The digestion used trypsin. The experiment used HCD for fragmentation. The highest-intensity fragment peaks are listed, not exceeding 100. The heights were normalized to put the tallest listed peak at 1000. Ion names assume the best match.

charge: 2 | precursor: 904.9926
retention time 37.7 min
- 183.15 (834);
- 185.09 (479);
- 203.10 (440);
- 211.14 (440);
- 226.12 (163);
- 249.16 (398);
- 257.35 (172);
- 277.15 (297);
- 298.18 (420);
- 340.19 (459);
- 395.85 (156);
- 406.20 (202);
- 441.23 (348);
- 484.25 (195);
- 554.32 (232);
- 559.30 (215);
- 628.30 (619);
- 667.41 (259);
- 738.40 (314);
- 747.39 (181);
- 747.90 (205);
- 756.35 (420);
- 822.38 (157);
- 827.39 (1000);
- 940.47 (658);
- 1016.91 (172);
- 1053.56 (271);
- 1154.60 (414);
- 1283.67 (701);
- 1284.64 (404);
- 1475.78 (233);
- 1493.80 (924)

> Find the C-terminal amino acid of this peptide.
K, lysine.

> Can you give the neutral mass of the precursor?
That works out to 1807.971 Da: (m/z − 1.00728) × 2.

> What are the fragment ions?
y4+ at 484.25; y6+ at 628.30; y7+ at 756.35; y8+ at 827.39; y9+ at 940.47; y10+ at 1053.56; y11+ at 1154.60; y12+ at 1283.67; y14+ at 1493.80; y14++ at 747.39; b2+ at 203.10; y14-H2O+ at 1475.78; b2-H2O+ at 185.09; b3-H2O+ at 298.18; b7-H2O+ at 738.40; internal IP-CO at 183.15; internal IP at 211.14; internal PIE at 340.19; internal PIET at 441.23; internal PIETL at 554.32; y14++ isotope at 747.90

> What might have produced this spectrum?
1. TTIPIETLLAQGSYSSK [confident]